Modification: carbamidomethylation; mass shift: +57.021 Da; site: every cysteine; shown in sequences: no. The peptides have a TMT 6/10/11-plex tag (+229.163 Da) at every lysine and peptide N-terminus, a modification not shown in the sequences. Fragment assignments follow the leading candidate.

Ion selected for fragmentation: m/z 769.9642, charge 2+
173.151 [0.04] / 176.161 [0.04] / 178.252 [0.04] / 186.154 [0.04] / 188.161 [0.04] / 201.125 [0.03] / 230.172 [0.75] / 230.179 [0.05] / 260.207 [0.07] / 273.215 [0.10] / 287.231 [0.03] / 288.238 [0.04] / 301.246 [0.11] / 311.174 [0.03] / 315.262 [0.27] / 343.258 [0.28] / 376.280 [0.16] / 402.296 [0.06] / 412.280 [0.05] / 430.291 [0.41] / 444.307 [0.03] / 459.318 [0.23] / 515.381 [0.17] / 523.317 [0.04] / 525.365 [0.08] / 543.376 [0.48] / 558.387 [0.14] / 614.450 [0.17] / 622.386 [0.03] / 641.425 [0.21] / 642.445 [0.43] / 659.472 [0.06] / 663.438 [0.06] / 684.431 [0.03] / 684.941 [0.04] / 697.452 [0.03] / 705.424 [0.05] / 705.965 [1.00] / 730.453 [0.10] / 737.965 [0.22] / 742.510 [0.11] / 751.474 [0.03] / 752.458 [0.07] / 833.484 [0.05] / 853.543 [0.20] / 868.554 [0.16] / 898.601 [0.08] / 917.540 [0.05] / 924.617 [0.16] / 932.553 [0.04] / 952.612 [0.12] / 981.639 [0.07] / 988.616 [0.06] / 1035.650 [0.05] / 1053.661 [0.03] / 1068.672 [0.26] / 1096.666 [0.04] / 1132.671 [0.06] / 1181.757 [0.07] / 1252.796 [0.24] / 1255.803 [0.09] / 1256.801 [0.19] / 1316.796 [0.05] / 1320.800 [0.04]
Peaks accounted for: y1+ +K 376.280, y2+ +M(ox) 523.317, y3+ +V 622.386, b1+ +I 343.258, b2+ +S 430.291, b3+ +L 543.376, b4+ +V 642.445, b6+ +QM(ox) 917.540, y2-CH4SO+ 459.318, y3-CH4SO+ 558.387, y4-CH4SO+ 705.424, y5-CH4SO+ 833.484, y6-CH4SO+ 932.553, y8-CH4SO+ 1132.671, b2-H2O+ 412.280, b3-H2O+ 525.365, b6-CH4SO+ 853.543, b7-CH4SO+ 952.612, a1+ 315.262, a2+ 402.296, a3+ 515.381, a4+ 614.450, precursor-CH4SO++ 737.965, tag ion 230.172
Proposed peptide: ISLVQM(ox)VM(ox)K, very strong, 99%
Mods: oxidation on M6 and oxidation on M8
Elemental formula: C62[13C]8H125N13[15N]2O18S2
Calculated mass: 1537.8978 Da
Mass error: +10.5 ppm
Share of listed intensity explained: 53%
Cleavages seen: 7 of 8
From protein: Glycolate oxidase iron-sulfur subunit (Dhaf_4517, B8FWM0)
Location: 44-52
Measured neutral mass: 1537.914 Da
Order not fixed by the main ion series: Q5-M6

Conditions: The material is from Desulfitobacterium hafniense DCB-2. The sample: strain: DCB-2; material: cells; extract: OFF-Gel peptide fraction; fraction: 12. Proteins were digested with trypsin. These are HCD spectra acquired on Orbitrap Fusion Lumos.